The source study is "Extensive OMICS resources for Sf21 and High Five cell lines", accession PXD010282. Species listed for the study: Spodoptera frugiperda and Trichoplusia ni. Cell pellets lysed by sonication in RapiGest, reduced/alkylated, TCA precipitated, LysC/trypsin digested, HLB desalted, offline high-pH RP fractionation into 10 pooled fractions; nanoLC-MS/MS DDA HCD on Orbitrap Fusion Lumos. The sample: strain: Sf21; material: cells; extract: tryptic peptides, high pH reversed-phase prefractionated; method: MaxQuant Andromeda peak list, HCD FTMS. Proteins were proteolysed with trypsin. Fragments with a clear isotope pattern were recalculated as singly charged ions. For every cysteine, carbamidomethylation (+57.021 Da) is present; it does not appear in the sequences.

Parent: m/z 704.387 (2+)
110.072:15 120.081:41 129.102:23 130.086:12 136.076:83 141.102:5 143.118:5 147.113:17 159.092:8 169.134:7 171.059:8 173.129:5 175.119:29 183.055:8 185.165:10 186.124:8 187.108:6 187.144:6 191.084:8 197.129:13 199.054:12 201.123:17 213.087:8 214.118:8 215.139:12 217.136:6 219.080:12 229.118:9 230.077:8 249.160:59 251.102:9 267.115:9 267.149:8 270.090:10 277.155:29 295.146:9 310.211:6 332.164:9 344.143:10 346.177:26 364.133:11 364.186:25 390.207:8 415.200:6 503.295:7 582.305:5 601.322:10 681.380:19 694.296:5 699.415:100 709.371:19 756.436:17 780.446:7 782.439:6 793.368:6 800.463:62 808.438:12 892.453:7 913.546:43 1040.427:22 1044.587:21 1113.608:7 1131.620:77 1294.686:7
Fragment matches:
136.076,immonium Y
169.134,internal-PV-CO
175.119,y1
187.144,internal-LT-CO
191.084,internal-SM-CO
197.129,internal-PV
215.139,internal-LT
219.080,internal-SM
249.160,a2
251.102,internal-YS
277.155,b2
310.211,internal-PVL
332.164,internal-SML
346.177,b3-H2O
364.186,b3
390.207,y4
503.295,y5
699.415,y7
800.463,y8
913.546,y9
1044.587,y10
1113.608,y11-H2O
1131.620,y11
1294.686,y12
Possible peptides:
* IYSMLTPVLGASR | confident
Monoisotopic mass: 1406.7592 Da; Intensity explained: 60%; Cleavages seen: 9 of 12; Measured neutral mass: 1406.759 Da; Residues whose order the peaks leave open: P7-V8, G10-S12